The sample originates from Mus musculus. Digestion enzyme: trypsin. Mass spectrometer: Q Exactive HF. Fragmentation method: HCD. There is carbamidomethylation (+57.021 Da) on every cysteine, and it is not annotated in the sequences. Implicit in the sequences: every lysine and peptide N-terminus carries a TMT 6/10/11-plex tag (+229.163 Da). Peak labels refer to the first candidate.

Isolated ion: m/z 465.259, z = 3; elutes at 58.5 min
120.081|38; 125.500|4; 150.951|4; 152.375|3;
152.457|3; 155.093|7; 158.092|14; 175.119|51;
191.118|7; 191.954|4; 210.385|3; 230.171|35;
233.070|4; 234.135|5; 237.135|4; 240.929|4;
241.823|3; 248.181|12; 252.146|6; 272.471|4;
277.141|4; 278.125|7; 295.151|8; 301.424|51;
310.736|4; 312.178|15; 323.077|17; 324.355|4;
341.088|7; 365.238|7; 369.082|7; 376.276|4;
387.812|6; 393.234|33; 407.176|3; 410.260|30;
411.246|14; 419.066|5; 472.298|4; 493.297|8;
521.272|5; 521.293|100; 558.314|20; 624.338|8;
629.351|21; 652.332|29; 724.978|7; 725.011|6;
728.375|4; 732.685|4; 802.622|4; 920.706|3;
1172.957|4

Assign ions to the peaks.
y1 at 175.119, y2 at 312.178, y3 at 411.246, y4 at 558.314, y5 at 629.351, b1 at 393.234, b2 at 521.293, b3 at 652.332, y1-NH3 at 158.092, y2-NH3 at 295.151, a1 at 365.238, a2 at 493.297, a3 at 624.338, int(VH) at 237.135, immonium F at 120.081, tag ion at 230.171

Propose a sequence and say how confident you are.
- YQMLAFVHR: near certain, 99%